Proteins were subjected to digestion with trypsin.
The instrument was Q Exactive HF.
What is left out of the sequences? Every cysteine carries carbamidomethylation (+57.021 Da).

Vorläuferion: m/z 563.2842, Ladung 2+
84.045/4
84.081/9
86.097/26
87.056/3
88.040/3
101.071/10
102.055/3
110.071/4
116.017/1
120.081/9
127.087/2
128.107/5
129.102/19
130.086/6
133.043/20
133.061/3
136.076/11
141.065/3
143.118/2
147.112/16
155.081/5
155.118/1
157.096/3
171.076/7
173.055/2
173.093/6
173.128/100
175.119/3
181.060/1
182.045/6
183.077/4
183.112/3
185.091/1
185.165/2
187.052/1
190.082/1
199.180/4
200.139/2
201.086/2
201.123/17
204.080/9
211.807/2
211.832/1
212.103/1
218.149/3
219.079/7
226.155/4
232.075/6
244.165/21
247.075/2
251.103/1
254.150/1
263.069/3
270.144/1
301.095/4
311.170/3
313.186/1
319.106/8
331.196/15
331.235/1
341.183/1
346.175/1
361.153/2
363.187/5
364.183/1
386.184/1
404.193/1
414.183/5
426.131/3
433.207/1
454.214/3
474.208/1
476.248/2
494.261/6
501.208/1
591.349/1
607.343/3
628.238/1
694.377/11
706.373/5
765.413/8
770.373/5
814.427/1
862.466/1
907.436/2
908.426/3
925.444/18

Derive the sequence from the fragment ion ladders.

The precursor has m/z 563.2842 and charge 2+, which gives a neutral mass of 1124.554 Da.

In the y series, reading runs from the C-terminus and begins at water plus a proton (19.018):
y1 147.112: +128.094 = K
y2 244.165: +97.053 = P
y3 331.196: +87.031 = S
y4 494.261: +163.065 = Y
y5 607.343: +113.082 = L/I
y6 694.377: +87.034 = S
y7 765.413: +71.036 = A
y8 925.444: +160.031 = C(+57.02)
From: last y ion; to: whole peptide (MH+); difference: 200.12 = possibly L/I + S, or T + V

For the b series, read from the N-terminus and start from a proton (1.007):
b2 201.123: +200.116 = possibly L/I + S, or T + V
b3 361.153: +160.030 = C(+57.02)

These steps get as far as [200.116]CASLYSPK, leaving the gaps open. Read L as L or I.

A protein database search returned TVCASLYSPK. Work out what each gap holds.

200.116 Da is TV, whose residues add up to 200.116.
Calculated mass 1124.554 Da; observed 1124.554 Da.

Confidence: almost certain
What each peak is:
ion	m/z
y1	147.112
y2	244.165
y3	331.196
y4	494.261
y5	607.343
y6	694.377
y7	765.413
y8	925.444
b2	201.123
b3	361.153
y1-H2O	129.102
y1-NH3	130.086
y2-H2O	226.155
y3-H2O	313.186
y4-H2O	476.248
y8-H2O	907.436
b2-H2O	183.112
b4-H2O	414.183
b5-H2O	501.208
a2	173.128
int(SP-CO)	157.096
int(SP)	185.091
int(CA-CO)	204.080
int(CA)	232.075
int(YS)	251.103
int(CAS-H2O)	301.095
int(CAS)	319.106
int(SLY-H2O)	346.175
int(SLY)	364.183
K-NH3 immonium	84.081
L/I immonium	86.097
C(cam) immonium	133.043
Y immonium	136.076